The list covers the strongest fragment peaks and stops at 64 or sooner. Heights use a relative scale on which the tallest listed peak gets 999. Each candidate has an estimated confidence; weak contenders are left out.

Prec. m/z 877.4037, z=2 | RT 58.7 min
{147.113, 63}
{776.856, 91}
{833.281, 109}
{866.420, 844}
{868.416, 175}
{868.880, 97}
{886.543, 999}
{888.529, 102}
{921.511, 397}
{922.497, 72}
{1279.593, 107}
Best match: SNSGEGGEDPSRYGTIK
Confidence in the match: uncertain
Peak labels:
y1	147.113
y15^2	776.856
b9	833.281
prec-NH3^2	868.880
y8	921.511

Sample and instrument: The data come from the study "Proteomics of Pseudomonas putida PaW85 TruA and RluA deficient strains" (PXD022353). Sampled organism(s): Pseudomonas putida KT2440. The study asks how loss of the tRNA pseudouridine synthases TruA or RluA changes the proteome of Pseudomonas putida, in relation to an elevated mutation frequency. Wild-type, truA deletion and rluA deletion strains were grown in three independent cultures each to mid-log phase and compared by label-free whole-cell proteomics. The peptides come from proteins digested with trypsin. Measurements were performed with LTQ Orbitrap XL as the instrument.